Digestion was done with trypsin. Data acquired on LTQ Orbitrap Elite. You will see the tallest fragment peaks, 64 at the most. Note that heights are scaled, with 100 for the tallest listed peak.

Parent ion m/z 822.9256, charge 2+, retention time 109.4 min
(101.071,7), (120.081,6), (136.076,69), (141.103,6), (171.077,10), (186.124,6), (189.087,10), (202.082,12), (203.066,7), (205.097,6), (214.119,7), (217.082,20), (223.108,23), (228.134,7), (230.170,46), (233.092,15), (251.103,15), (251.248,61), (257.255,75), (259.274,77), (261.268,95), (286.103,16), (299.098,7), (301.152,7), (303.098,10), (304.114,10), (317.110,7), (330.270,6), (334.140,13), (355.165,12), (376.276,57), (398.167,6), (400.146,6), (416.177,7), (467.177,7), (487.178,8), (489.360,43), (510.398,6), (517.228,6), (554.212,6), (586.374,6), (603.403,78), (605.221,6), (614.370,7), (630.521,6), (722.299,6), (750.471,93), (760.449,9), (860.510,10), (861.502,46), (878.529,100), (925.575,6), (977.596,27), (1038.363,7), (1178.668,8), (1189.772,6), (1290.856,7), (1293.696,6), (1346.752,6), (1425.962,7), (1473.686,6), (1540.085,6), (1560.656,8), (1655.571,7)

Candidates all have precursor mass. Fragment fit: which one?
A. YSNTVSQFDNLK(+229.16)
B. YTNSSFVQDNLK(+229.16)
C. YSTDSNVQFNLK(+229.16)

C, which is YSTDSNVQFNLK(+229.16).

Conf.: very strong
Labelled peaks: 878.529 [y5]; 750.471 [y4]; 603.403 [y3]; 136.076 [imm. Y]; 376.276 [y1]; 230.170 [intact tag]; 861.502 [y5-NH3]; 489.360 [y2]; 977.596 [y6]; 223.108 [a2]; 217.082 [int(TD)]; 286.103 [int(STD-H2O)]; 233.092 [b2-H2O]; 251.103 [b2]; 334.140 [b3-H2O]; 202.082 [int(SN)]; 304.114 [int(STD)]; 189.087 [int(ST)]; 171.077 [int(ST-H2O)]; 1178.668 [y8]; 301.152 [int(SNV)]; 317.110 [int(DSN)]; 416.177 [int(DSNV)]; 467.177 [b4]; 299.098 [int(DSN-H2O)]; 228.134 [int(VQ)]; 203.066 [int(DS)]; 101.071 [imm. Q]; 214.119 [int(NV)]; 1293.696 [y9]; 186.124 [int(NV-CO)]; 120.081 [imm. F]; 554.212 [b5]; 586.374 [y3-NH3]